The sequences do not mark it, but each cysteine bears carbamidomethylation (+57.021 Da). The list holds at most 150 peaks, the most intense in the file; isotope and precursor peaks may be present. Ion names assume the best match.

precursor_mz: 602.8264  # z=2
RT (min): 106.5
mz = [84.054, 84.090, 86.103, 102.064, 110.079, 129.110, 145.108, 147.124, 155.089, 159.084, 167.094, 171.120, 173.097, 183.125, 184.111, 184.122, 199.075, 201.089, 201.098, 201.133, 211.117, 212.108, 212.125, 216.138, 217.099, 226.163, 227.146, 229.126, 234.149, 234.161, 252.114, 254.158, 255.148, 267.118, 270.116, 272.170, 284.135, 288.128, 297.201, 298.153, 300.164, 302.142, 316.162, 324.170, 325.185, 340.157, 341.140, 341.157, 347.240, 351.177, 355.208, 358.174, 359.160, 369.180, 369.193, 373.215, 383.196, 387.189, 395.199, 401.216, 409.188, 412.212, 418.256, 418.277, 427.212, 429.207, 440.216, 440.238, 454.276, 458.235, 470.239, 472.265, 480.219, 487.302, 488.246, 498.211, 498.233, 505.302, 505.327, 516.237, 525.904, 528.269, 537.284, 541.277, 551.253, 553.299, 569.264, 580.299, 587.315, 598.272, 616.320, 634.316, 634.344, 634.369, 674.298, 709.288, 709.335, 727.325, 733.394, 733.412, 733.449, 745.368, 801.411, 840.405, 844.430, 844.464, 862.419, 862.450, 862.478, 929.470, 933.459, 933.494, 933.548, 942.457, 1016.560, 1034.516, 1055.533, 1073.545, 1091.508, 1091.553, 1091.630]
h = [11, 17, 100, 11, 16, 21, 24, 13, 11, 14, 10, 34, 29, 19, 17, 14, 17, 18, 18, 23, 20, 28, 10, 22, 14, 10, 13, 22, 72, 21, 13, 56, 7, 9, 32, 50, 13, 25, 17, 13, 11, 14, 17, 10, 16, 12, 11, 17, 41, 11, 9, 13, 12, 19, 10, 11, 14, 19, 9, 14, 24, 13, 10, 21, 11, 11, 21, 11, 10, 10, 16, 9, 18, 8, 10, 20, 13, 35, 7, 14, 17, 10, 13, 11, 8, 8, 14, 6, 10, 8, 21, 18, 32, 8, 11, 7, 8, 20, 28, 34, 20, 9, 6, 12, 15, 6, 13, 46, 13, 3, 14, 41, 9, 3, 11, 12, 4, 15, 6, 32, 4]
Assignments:
y2 234.15
y5 505.30
y6 634.34
y7 733.41
y8 862.45
y9 933.49
y10 1034.52
y11 1091.55
y2-H2O 216.14
y6-H2O 616.32
y8-H2O 844.43
y9-H2O(2+) 458.24
y11-H2O 1073.55
y11-H2O(2+) 537.28
b4-H2O 325.19
b6-H2O 553.30
b9-H2O 840.41
int. GTAE 359.16
int. VESA 387.19
Interpretation: IGTAEVESAISK
P(correct): 99%
Modifications: none; Chemical formula: C51H89N13O20; Precursor error: +3.0 ppm; Share of listed intensity explained: 23%; Backbone bonds with an ion: 8 of 11; From protein: Acetyl-coenzyme A synthetase (acsA, O25686); Protein's organism: Helicobacter pylori

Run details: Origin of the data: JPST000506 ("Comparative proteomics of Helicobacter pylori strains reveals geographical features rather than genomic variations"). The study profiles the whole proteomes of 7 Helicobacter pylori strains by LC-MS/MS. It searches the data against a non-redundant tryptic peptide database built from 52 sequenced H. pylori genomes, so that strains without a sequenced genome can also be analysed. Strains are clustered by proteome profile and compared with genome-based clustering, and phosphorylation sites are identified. The sample: organism: Helicobacter pylori. Cleaved with trypsin.